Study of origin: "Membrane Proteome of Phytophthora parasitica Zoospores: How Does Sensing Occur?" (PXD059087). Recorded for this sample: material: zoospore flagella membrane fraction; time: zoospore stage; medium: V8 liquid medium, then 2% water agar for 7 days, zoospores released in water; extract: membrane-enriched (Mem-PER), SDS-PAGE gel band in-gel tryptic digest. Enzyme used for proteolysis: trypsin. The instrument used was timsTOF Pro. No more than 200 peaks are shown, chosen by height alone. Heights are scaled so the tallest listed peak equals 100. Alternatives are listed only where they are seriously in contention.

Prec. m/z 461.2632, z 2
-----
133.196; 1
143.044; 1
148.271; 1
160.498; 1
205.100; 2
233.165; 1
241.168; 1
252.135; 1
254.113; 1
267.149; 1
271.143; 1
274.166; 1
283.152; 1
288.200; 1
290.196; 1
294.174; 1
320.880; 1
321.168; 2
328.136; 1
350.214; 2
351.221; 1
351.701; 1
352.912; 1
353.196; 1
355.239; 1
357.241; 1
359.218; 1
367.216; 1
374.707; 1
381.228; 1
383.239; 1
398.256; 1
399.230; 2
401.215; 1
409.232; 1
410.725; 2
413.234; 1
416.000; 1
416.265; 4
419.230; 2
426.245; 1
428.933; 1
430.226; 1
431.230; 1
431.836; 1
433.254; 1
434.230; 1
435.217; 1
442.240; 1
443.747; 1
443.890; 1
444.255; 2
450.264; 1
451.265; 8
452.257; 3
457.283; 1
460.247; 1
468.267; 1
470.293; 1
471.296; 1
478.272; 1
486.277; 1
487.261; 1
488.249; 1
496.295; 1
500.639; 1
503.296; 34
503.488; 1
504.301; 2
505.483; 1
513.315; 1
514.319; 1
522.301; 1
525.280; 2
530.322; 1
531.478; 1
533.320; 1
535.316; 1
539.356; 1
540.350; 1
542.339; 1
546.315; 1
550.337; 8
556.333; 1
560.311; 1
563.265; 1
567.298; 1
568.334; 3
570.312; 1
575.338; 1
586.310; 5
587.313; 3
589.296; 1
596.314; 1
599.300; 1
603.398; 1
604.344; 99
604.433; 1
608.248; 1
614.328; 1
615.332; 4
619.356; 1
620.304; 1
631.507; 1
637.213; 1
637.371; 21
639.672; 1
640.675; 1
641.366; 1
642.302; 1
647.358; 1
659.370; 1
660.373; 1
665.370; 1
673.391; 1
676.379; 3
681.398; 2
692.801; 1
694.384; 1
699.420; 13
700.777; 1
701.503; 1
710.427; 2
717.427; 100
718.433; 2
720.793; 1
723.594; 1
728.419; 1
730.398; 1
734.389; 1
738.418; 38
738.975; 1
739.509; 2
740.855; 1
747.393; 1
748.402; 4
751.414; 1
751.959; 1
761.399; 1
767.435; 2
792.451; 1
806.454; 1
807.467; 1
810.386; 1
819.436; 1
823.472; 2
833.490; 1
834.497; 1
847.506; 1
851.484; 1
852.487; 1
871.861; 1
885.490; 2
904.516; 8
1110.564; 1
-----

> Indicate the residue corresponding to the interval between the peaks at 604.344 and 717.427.
Gap: 113.083 | Match: leucine or isoleucine (L/I) | Residue mass: 113.084

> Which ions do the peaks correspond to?
y2 288.200, y3 416.265, y4 503.296, y5 604.344, y6 717.427, y6 2+ 359.218, b2 205.100, b4 419.230, y3-H2O 398.256, y6-H2O 699.420, y6-H2O 2+ 350.214, b4-H2O 401.215, b5-H2O 488.249, parent-H2O 2+ 452.257, y4 isotope 504.301, y6 isotope 718.433

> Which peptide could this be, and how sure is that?
GFLTSQLR
Posterior probability: 98%

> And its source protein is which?
SAYSvFN domain-containing protein (L917_13865, W2KQX9), residues 110 to 117 (shared; other genes: 3).

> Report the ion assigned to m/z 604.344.
The signal at m/z 604.344 is annotated y5: the last 5 residues (TSQLR), charge 1+.